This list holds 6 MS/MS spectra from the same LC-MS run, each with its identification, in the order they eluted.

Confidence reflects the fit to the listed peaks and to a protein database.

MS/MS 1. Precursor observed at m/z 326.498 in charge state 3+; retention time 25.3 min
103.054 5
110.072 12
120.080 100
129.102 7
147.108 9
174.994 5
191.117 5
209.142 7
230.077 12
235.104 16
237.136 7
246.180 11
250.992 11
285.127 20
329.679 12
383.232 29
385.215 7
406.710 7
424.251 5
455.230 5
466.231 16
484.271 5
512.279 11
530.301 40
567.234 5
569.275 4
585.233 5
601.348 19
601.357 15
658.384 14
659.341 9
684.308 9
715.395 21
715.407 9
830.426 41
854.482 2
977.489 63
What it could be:
#1 FDGGAFHVK (prob. 99%)
Monoisotopic mass: 976.4767 Da
Explained intensity: 74%
Order not fixed by the main ion series: none
Assignments:
110.072,H immonium
120.080,F immonium
129.102,y1-H2O
147.108,y1
209.142,int HV-CO
230.077,int DGG
235.104,a2
237.136,int HV
246.180,y2
329.679,y6(2+)
383.232,y3
406.710,y8-H2O(2+)
530.301,y4
601.348,y5
658.384,y6
715.395,y7
830.426,y8
977.489,precursor

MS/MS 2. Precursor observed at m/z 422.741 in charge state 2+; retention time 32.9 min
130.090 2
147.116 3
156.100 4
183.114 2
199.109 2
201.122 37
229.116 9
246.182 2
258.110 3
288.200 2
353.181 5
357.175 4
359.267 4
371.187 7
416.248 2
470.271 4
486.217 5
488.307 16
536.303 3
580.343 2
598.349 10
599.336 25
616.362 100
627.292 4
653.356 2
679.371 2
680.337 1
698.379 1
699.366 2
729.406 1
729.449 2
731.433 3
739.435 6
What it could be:
#1 DIQELVK (prob. 99%)
Monoisotopic mass: 843.4702 Da
Explained intensity: 86%
Order not fixed by the main ion series: none
Assignments:
130.090,y1-NH3
147.116,y1
201.122,a2
229.116,b2
246.182,y2
258.110,int QE
353.181,int IQE-H2O
357.175,b3
359.267,y3
371.187,int IQE
486.217,b4
488.307,y4
598.349,y5-H2O
599.336,y5-NH3
616.362,y5
680.337,b6-H2O
698.379,b6
729.449,y6

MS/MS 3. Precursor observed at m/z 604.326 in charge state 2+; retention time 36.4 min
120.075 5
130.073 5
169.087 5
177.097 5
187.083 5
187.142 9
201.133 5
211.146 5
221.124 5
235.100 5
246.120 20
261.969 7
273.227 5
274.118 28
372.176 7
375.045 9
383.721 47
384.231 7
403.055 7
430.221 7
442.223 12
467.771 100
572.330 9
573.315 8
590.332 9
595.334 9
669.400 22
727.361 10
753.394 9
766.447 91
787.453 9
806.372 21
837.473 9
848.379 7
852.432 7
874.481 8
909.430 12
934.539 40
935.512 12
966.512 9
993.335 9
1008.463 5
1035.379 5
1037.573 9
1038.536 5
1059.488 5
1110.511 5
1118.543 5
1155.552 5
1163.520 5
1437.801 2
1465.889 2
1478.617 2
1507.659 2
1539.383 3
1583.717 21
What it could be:
#1 SWPAPPPVSAAK (prob. 90%)
Monoisotopic mass: 1206.6397 Da
Explained intensity: 55%
Order not fixed by the main ion series: S1-W2, P7-K12
Assignments:
246.120,a2
274.118,b2
383.721,y8(2+)
442.223,b4
467.771,y10(2+)
572.330,y6
595.334,precursor-H2O(2+)
669.400,y7
766.447,y8
837.473,y9
934.539,y10

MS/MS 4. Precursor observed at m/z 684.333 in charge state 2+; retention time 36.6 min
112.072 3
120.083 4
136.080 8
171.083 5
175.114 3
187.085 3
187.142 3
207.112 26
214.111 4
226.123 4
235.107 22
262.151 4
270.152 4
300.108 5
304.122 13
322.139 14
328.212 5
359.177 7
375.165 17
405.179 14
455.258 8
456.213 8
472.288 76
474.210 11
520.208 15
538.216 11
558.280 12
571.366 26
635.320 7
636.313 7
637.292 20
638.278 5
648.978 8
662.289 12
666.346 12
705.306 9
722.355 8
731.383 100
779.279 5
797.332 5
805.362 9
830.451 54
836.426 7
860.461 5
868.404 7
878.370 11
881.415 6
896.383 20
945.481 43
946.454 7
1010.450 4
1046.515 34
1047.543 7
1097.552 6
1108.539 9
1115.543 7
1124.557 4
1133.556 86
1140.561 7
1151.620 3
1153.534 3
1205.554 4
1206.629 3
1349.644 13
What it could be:
#1 AYSTDVC[Carbamidomethyl]VPISR (prob. 99%)
Monoisotopic mass: 1366.6551 Da
Explained intensity: 70%
Order not fixed by the main ion series: A1-Y2, P9-I10
Assignments:
175.114,y1
207.112,a2
235.107,b2
262.151,y2
304.122,b3-H2O
322.139,b3
359.177,int VC[Carbamidomethyl]V
405.179,b4-H2O
455.258,y4-NH3
472.288,y4
520.208,b5-H2O
538.216,b5
558.280,y10-H2O(2+)
571.366,y5
637.292,b6
731.383,y6
830.451,y7
878.370,b8-H2O
896.383,b8
945.481,y8
1046.515,y9
1115.543,y10-H2O
1133.556,y10

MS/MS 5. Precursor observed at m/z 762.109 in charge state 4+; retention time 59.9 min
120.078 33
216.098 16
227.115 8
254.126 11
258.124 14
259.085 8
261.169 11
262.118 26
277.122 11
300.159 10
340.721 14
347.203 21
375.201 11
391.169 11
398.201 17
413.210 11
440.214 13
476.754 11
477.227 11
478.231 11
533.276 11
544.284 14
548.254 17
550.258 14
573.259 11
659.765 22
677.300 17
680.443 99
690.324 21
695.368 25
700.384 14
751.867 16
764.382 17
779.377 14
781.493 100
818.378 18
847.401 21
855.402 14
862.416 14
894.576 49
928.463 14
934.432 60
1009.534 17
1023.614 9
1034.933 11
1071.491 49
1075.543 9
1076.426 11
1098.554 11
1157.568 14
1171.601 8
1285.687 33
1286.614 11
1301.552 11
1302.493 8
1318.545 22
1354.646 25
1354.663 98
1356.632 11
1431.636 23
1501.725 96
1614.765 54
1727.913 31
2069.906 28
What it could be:
#1 GGFLGEEQGAENELLFPSVHSAVEAAC[Carbamidomethyl]AR (prob. 99%)
Monoisotopic mass: 3044.4298 Da
Explained intensity: 37%
Order not fixed by the main ion series: G1-F3, G5-E7, G9-E13, P17-V19, A22-V23, A26-R29
Assignments:
262.118,b3
300.159,int LGE
347.203,a4
375.201,b4
477.227,y4
548.254,y5
677.300,y6
690.324,b7
818.378,b8
847.401,y8
934.432,y9
1071.491,y10
1301.552,b13-NH3
1318.545,b13
1354.646,y13
1431.636,b14
1501.725,y14
1614.765,y15
1727.913,y16

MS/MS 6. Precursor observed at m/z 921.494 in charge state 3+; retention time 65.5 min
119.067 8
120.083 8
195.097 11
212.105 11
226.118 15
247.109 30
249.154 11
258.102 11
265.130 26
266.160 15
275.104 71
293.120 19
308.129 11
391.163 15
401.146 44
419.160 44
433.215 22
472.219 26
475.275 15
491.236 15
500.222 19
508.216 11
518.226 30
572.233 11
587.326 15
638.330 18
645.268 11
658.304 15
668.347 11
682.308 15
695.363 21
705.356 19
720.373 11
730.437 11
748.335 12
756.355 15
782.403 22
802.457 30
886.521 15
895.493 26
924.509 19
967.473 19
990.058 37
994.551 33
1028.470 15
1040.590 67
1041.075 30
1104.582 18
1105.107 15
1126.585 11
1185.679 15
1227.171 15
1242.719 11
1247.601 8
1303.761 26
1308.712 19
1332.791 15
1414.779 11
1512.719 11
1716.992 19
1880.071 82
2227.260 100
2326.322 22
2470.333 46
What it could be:
#1 EYGSVFTVYLGSRPVIVLSGYQTVK (prob. 99%)
Monoisotopic mass: 2761.4691 Da
Explained intensity: 60%
Order not fixed by the main ion series: E1-Y2, G3-S4, G11-S12, P14-I16, Q22-V24
Assignments:
120.083,F immonium
275.104,b2-H2O
293.120,b2
308.129,int YGS
419.160,b4-H2O
475.275,y4
518.226,b5-H2O
638.330,y5
695.363,y6
730.437,y13(2+)
782.403,y7
802.457,y15(2+)
895.493,y8
990.058,y18(2+)
994.551,y9
1028.470,b9-H2O
1040.590,y19(2+)
1041.075,y19(2+) 13C
1105.107,y20-H2O(2+)
1227.171,y23-NH3(2+)
1303.761,y12
1308.712,b24(2+)
1716.992,y16
1880.071,y17
2227.260,y20
2326.322,y21
2470.333,y23

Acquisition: The protein sample was treated with trypsin for digestion.